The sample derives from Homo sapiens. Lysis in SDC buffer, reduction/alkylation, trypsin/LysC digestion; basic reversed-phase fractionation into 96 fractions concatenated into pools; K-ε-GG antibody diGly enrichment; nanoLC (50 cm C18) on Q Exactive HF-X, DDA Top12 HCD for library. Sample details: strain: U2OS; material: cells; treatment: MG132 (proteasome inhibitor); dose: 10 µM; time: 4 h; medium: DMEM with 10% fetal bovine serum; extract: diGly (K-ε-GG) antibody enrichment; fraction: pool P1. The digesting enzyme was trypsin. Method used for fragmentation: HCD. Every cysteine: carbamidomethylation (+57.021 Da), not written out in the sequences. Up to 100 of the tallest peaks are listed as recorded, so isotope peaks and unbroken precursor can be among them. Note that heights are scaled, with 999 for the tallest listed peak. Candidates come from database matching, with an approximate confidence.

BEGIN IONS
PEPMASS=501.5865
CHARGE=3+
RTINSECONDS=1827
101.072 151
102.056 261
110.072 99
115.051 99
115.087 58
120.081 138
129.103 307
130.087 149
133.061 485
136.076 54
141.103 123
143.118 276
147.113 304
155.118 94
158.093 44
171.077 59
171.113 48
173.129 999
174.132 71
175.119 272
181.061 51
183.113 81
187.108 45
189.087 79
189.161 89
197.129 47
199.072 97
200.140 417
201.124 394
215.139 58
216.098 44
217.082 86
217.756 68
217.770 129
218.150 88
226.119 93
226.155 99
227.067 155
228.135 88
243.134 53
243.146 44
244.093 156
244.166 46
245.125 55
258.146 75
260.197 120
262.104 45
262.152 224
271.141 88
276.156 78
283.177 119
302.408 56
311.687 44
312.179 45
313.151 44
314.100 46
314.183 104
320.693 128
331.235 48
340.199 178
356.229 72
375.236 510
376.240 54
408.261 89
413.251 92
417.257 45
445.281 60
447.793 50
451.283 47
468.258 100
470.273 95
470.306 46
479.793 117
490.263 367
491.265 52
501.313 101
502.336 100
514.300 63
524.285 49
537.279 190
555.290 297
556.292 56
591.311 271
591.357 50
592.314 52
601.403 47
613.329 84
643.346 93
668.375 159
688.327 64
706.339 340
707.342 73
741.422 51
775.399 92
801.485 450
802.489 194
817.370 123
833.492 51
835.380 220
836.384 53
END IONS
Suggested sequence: K(+114.04)PQSLEDTDLSR
Confidence: very high
Calculated mass: 1501.7372 Da; Intensity explained: 33%; Bonds covered: 10 of 11; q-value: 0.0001; Protein: Monoacylglycerol lipase ABHD2 (ABHD2, P08910); Species: Homo sapiens; Order taken from the database: K1-P2
Ions assigned:
Q immonium: 101.072
E immonium: 102.056
y1-NH3: 158.093
y1: 175.119
b3-NH3++: 226.119
y2-NH3: 245.125
y2: 262.152
PQS internal: 313.151
b2: 340.199
y3: 375.236
y3 isotope: 376.240
b3: 468.258
y4: 490.263
y4 isotope: 491.265
b4-H2O: 537.279
b4: 555.290
b4 isotope: 556.292
y5: 591.311
y5 isotope: 592.314
b5: 668.375
y6-H2O: 688.327
y6: 706.339
y6 isotope: 707.342
y7-H2O: 817.370
y7: 835.380
y7 isotope: 836.384